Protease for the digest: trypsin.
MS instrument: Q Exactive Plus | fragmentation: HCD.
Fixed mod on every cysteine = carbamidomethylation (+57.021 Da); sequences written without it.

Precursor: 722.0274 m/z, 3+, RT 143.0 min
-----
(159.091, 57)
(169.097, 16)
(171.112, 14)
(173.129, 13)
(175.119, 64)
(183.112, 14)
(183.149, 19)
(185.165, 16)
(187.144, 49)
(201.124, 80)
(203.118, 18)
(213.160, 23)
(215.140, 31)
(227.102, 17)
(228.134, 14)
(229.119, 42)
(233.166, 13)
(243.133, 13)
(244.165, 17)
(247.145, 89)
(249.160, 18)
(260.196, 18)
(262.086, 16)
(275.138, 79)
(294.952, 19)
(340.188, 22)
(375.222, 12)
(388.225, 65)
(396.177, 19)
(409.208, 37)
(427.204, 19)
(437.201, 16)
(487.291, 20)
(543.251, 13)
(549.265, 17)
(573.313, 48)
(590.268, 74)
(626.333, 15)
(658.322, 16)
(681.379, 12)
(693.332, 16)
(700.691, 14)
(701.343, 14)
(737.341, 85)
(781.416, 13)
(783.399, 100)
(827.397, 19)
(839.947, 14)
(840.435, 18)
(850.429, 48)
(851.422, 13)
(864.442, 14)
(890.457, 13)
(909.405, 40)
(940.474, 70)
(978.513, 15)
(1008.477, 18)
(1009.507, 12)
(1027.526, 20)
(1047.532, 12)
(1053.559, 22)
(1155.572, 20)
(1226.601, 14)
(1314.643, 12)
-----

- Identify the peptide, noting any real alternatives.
  * (-17.03)-QPDLFKDIINM(+15.99)LFYHDR (confidence 0.99)

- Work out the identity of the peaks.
  y5 (737.34), y4 (590.27), b8 (940.47), y1 (175.12), y6 (850.43), a4 (409.21), b9 (1053.56), b7 (827.40), y3 (427.20), b4 (437.20), y13++ (864.44), p-CH4SO+++ (700.69), b11 (1314.64)

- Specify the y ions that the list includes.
  y1, y3, y4, y5, y6 and y13.

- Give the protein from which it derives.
  Glycogen phosphorylase, liver form (PYGL, P06737), residues 755 to 771.